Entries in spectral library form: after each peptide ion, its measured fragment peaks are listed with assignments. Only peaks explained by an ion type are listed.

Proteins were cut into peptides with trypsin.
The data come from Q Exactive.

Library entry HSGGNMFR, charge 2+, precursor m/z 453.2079
<pre>
{104.054, 17} [immonium M]
{110.072, 999} [immonium H]
{112.087, 16} [immonium R-17]
{120.082, 54} [immonium F]
{158.093, 31} [y1-17]
{175.120, 112} [y1]
{197.104, 37} [a2]
{225.099, 56} [b2]
{229.094, 24} [internal GGN]
{284.137, 16} [y4^2+]
{305.162, 43} [y2-17]
{316.126, 35} [internal SGGN]
{322.189, 12} [y2]
{624.299, 11} [y5]
{681.314, 115} [y6]
{750.332, 12} [y7-18]
{768.348, 321} [y7]
</pre>
Assignment confidence: 0.99

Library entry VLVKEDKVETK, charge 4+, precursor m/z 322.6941
<pre>
{101.107, 29} [immonium K]
{102.055, 26} [immonium E]
{129.102, 999} [y1-18]
{130.087, 117} [y1-17]
{147.113, 173} [y1]
{185.165, 270} [a2]
{213.159, 36} [b2]
{228.171, 33} [internal VK]
{230.150, 48} [y2-18]
{244.129, 31} [internal DK]
{248.161, 200} [y2]
{355.160, 31} [internal KED-18]
{357.213, 30} [internal VKE]
{359.193, 131} [y3-18]
{373.172, 55} [internal KED]
{377.203, 47} [y3]
{472.244, 52} [internal VKED]
{476.274, 66} [y4]
{501.266, 41} [internal KEDK]
{604.365, 27} [y5]
{719.393, 60} [y6]
{830.420, 60} [y7-18]
{848.439, 155} [y7]
{976.528, 120} [y8]
</pre>
Assignment confidence: 0.99

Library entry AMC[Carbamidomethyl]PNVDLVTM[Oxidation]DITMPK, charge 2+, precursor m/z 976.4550
<pre>
{129.102, 130} [y1-18]
{133.043, 999} [immonium C(cam)]
{147.113, 85} [y1]
{175.090, 192} [a2]
{203.085, 112} [b2]
{226.156, 60} [y2-18]
{244.165, 509} [y2]
{311.171, 145} [internal PNV]
{363.114, 154} [b3]
{372.133, 178} [internal C[Carbamidomethyl]PN]
{375.206, 76} [y3]
{426.198, 247} [internal PNVD]
{476.255, 41} [y4]
{539.284, 46} [internal PNVDL]
{589.331, 46} [y5]
{638.349, 50} [internal PNVDLV]
{888.447, 82} [y8-64]
{952.432, 52} [y8]
{1051.504, 46} [y9]
{1279.622, 91} [y11]
</pre>
Assignment confidence: 0.99